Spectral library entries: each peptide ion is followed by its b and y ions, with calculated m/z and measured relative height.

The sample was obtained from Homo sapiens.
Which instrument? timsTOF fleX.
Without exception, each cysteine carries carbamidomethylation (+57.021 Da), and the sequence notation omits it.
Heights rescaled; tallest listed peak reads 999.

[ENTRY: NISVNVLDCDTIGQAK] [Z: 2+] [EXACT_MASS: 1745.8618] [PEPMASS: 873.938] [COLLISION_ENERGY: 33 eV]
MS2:
1432.710 / 328 <y13+>
1344.646 / 381 <b12+>
1333.642 / 84 <y12+>
1130.515 / 175 <b10+>
1120.530 / 564 <y10+>
1015.488 / 999 <b9+>
1007.446 / 640 <y9+>
892.419 / 221 <y8+>
740.430 / 389 <b7+>
732.389 / 343 <y7+>
627.346 / 374 <b6+>
617.362 / 442 <y6+>
528.278 / 747 <b5+>
403.230 / 359 <y4+>

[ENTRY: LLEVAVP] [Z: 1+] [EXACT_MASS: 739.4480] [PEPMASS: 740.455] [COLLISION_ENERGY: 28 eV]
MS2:
627.371 / 999 <y6+>
526.324 / 316 <b5+>
514.287 / 707 <y5+>
455.286 / 422 <b4+>
385.245 / 360 <y4+>
356.218 / 552 <b3+>

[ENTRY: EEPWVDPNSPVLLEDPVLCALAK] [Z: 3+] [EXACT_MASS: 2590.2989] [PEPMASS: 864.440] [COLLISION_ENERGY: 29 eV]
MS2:
1363.653 / 147 <b12+>
1250.569 / 237 <b11+>
1228.661 / 160 <y11+>
1151.500 / 64 <b10+>
1115.577 / 403 <y10+>
1054.448 / 525 <b9+>
986.534 / 762 <y9+>
976.014 / 621 <y18++>
967.416 / 455 <b8+>
918.500 / 410 <y17++>
871.507 / 544 <y8+>
869.974 / 435 <y16++>
853.373 / 359 <b7+>
812.953 / 403 <y15++>
774.454 / 314 <y7+>
769.437 / 563 <y14++>
756.320 / 429 <b6+>
675.386 / 500 <y6+>
671.376 / 570 <y12++>
641.293 / 448 <b5+>
614.834 / 615 <y11++>
562.302 / 410 <y5+>
558.292 / 340 <y10++>
542.225 / 371 <b4+>
436.257 / 999 <y8++>
402.271 / 314 <y4+>
331.234 / 487 <y3+>

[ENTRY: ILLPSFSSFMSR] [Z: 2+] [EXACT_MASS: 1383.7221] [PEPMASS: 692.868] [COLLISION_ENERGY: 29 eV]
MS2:
1158.561 / 746 <y10+>
1045.477 / 842 <y9+>
948.424 / 999 <y8+>
861.392 / 120 <y7+>
714.324 / 409 <y6+>

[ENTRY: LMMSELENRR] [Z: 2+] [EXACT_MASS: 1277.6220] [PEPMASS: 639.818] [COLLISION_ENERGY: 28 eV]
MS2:
1034.505 / 125 <y8+>
903.464 / 999 <y7+>
592.247 / 599 <b5+>
574.306 / 749 <y4+>
445.263 / 624 <y3+>

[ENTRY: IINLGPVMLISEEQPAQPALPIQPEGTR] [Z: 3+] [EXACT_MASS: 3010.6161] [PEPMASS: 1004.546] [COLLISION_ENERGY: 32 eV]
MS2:
1178.653 / 225 <y11+>
1081.600 / 999 <y10+>
1031.034 / 912 <y19++>
1010.563 / 687 <y9+>
974.492 / 662 <y18++>
930.976 / 587 <y17++>
687.342 / 350 <y6+>
559.283 / 500 <y5+>
449.243 / 912 <y8++>

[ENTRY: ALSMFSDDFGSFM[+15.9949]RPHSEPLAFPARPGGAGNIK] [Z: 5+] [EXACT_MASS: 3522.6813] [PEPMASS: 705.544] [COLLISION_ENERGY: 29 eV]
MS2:
1368.775 / 94 <y14+>
1037.585 / 270 <y11+>
958.510 / 697 <y19++>
909.984 / 999 <y18++>
841.455 / 833 <y17++>
733.417 / 780 <y15++>
713.394 / 385 <y8+>
628.349 / 510 <y13++>
592.830 / 572 <y12++>
550.269 / 708 <b5+>
272.160 / 697 <b3+>
260.197 / 801 <y2+>

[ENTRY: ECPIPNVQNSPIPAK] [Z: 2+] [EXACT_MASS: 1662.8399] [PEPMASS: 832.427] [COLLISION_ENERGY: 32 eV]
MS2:
1374.774 / 110 <y13+>
1349.652 / 305 <b12+>
1164.637 / 767 <y11+>
854.473 / 731 <y8+>
726.414 / 548 <y7+>
612.372 / 268 <y6+>
525.340 / 743 <y5+>
500.217 / 999 <b4+>
315.203 / 560 <y3+>

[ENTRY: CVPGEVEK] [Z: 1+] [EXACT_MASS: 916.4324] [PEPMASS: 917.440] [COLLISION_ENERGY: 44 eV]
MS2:
771.334 / 323 <b7+>
757.409 / 999 <y7+>
658.341 / 777 <y6+>
642.292 / 596 <b6+>
543.223 / 585 <b5+>
375.224 / 383 <y3+>

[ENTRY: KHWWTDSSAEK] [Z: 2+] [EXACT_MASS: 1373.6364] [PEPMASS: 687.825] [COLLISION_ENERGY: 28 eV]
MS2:
1109.490 / 390 <y9+>
923.411 / 517 <y8+>
854.394 / 103 <b6+>
638.320 / 781 <b4+>
521.257 / 999 <y5+>

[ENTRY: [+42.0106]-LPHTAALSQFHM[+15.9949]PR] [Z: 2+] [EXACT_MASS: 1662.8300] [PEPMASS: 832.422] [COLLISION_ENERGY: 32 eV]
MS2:
1031.509 / 463 <y8+>
833.452 / 999 <b8+>
831.393 / 719 <y6+>
633.336 / 889 <b6+>
562.298 / 621 <b5+>
419.207 / 804 <y3+>

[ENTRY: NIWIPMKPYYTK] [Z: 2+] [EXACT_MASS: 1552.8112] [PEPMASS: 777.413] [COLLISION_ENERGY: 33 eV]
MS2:
1326.692 / 103 <y10+>
1306.665 / 138 <b10+>
1140.612 / 241 <y9+>
1027.528 / 384 <y8+>
799.435 / 384 <y6+>
755.391 / 236 <b6+>
671.340 / 389 <y5+>
527.298 / 699 <b4+>
414.214 / 999 <b3+>
411.224 / 335 <y3+>
228.134 / 320 <b2+>